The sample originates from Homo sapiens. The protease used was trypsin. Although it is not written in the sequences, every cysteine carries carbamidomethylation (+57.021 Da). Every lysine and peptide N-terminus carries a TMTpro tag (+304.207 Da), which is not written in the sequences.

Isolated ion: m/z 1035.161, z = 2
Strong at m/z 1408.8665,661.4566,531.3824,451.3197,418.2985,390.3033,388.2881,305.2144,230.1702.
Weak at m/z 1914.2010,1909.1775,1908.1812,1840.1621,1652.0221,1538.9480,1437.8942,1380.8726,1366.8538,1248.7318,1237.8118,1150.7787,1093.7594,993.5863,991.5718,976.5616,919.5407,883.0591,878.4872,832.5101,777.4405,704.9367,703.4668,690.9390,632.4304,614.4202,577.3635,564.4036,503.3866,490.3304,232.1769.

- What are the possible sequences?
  {"IITAESGKPLK": "very high"}

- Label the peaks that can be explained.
  whole tag 305.21
a1 390.30
b1 418.30
y1 451.32
internal-GK 490.33
a2 503.39
b2 531.38
y2 564.40
internal-SGK 577.36
b3-H2O 614.42
b3 632.43
y3 661.46
b4 703.47
b8++ 704.94
b5 832.51
b6 919.54
b7 976.56
y4 1093.76
y5 1150.78
y6 1237.81
y7 1366.85
a8 1380.87
b8 1408.87
y8 1437.89
y9 1538.95
y10 1652.02

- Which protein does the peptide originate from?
  Succinate-semialdehyde dehydrogenase, mitochondrial (ALDH5A1, P51649), residues 141 to 151.

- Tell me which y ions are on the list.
  y1, y2, y3, y4, y5, y6, y7, y8, y9 and y10.

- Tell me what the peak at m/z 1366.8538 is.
  m/z 1366.8538 is identified as y7, representing the last 7 residues (ESGKPLK), charge 1+.